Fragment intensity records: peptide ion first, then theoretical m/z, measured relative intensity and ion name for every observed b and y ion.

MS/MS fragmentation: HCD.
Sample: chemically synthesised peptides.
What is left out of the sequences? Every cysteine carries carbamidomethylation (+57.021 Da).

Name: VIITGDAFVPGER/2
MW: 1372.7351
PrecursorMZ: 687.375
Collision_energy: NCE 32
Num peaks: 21
175.1190 10 y1
213.1598 100 b2
304.1616 1 y2
326.2438 11 b3
361.1830 2 y3
427.2915 6 b4
458.2358 87 y4
484.3130 1 b5
524.7565 1 y10++
557.3042 25 y5
599.3399 1 b6
670.3770 2 b7
704.3726 34 y6
775.4097 45 y7
817.4454 2 b8
890.4366 18 y8
916.5139 1 b9
947.4581 65 y9
1048.5059 96 y10
1161.5898 52 y11
1274.6740 1 y12

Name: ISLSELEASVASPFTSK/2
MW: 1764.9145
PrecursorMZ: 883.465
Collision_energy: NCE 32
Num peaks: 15
147.1128 22 y1
201.1234 55 b2
234.1448 11 y2
335.1925 22 y3
530.2820 16 b5
579.3137 100 y5
666.3457 51 y6
737.3828 46 y7
836.4512 15 y8
923.4833 46 y9
994.5204 61 y10
1123.5630 56 y11
1236.6471 36 y12
1365.6897 15 y13
1452.7217 15 y14

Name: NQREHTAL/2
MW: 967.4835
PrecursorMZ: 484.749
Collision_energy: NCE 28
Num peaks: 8
132.1019 41 y1
203.1390 12 y2
304.1867 10 y3
333.1593 27 b5++
383.6832 100 b6++
419.2017 91 b7++
665.3114 35 b5
726.3893 18 y6

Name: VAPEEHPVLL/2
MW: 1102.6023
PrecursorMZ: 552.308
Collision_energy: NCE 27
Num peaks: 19
132.1019 5 y1
171.1128 17 b2
245.1860 15 y2
380.6848 1 b7++
397.2082 1 b4
430.2191 1 b8++
441.3072 7 y4
467.2556 100 y8++
486.7611 1 b9++
502.7742 6 y9++
578.3661 1 y5
663.3097 1 b6
707.4086 2 y6
760.3624 2 b7
836.4512 3 y7
859.4308 2 b8
933.5040 40 y8
972.5149 2 b9
1004.5411 3 y9

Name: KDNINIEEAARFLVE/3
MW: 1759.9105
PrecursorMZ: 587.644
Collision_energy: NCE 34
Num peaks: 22
148.0604 100 y1
244.1292 7 b2
247.1288 30 y2
293.1532 4 b5++
358.1721 9 b3
414.2165 2 b7++
471.2562 19 b4
478.7378 2 b8++
585.2991 32 b5
627.8255 39 b11++
663.3824 8 y5
698.3832 27 b6
701.3597 51 b12++
734.4196 22 y6
757.9017 54 b13++
805.4567 27 y7
807.4359 12 b14++
827.4258 11 b7
934.4993 39 y8
956.4683 5 b8
1027.5055 2 b9
1063.5419 12 y9

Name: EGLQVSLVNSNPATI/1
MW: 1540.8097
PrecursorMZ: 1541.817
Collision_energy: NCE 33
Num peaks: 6
300.1554 60 b3
401.2395 100 y4
428.2140 83 b4
527.2824 78 b5
727.3985 40 b7
826.4669 49 b8

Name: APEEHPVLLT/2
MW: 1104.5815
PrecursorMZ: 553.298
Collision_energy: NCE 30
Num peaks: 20
120.0655 61 y1
169.0972 11 b2
233.1496 54 y2
298.1397 3 b3
346.2336 3 y3
380.6848 70 b7++
427.1823 3 b4
437.2269 100 b8++
493.7689 15 b9++
517.7795 13 y9++
542.3548 7 y5
564.2413 37 b5
661.2940 4 b6
679.4138 1 y6
760.3624 41 b7
808.4564 1 y7
873.4465 98 b8
937.4989 7 y8
986.5306 27 b9
1034.5516 2 y9

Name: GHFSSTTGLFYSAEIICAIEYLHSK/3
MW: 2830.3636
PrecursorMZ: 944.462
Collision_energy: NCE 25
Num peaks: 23
195.0876 64 b2
234.1448 15 y2
342.1561 19 b3
371.2037 39 y3
484.2878 13 y4
560.7764 19 y9++
617.3184 12 y10++
647.3511 14 y5
738.3818 15 y12++
743.3359 76 b14++
776.3937 19 y6
799.8779 39 b15++
888.4210 23 b9
889.4778 49 y7
960.5149 36 y8
972.4822 17 y16++
1035.4894 35 b10
1120.5455 93 y9
1202.0986 17 y21++
1233.6296 100 y10
1245.6147 47 y22++
1319.1489 65 y23++
1346.7137 22 y11

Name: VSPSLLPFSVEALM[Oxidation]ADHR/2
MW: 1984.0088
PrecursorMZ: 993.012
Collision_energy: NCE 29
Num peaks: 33
175.1190 3 y1
187.1077 2 b2
284.1605 1 b3
312.1779 34 y2
371.1925 3 b4
427.2048 2 y3
484.2766 18 b5
572.7744 1 y10++
597.3607 32 b6
645.2773 4 y5
694.8350 20 y12++
751.3770 9 y13++
758.3614 4 y6
807.9191 2 y14++
829.3985 6 y7
841.4818 1 b8
851.4351 1 y15++
899.9614 22 y16++
928.5139 1 b9
943.4775 3 y17++
958.4411 9 y8
1027.5823 1 b10
1057.5095 5 y9
1144.5415 6 y10
1156.6249 1 b11
1291.6100 4 y11
1340.7460 1 b13
1388.6627 100 y12
1487.7814 1 b14
1501.7468 10 y13
1614.8308 1 y14
1701.8629 1 y15
1798.9156 1 y16